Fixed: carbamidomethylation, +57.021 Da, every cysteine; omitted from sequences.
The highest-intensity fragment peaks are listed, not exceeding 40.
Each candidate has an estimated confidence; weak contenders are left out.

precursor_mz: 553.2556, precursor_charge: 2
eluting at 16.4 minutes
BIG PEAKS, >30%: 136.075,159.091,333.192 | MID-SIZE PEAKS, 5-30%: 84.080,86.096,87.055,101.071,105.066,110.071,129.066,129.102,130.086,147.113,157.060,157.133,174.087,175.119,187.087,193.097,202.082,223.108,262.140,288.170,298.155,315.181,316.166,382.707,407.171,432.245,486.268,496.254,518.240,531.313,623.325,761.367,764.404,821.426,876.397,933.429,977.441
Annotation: 147.113 [y1], 262.140 [y2], 432.245 [y4], 531.313 [y5], 761.367 [y7], 876.397 [y8], 977.441 [y9], 129.066 [b2], 129.102 [y1-18], 130.086 [y1-17], 101.071 [a2], 84.080 [K-17 immonium]
Top candidate: GATDDDVAVDK
ID confidence: firm, 99%
Monoisotopic mass: 1104.4935 Da | Precursor error: +2.8 ppm | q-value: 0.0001 | From protein: Uncharacterized protein (TGME49_203290, S8GE72) | Residues: 201-211 | Protein's organism: Toxoplasma gondii | Observed mass: 1104.497 Da | Residues the ladder does not order: G1-A2, A8-V9

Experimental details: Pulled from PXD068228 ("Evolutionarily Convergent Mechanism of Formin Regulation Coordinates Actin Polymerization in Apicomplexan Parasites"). Source species: Toxoplasma gondii ME49. Recorded for this sample: strain: ME49; extract: in-gel tryptic digest. The protease here was trypsin. Spectra were acquired on Orbitrap Eclipse.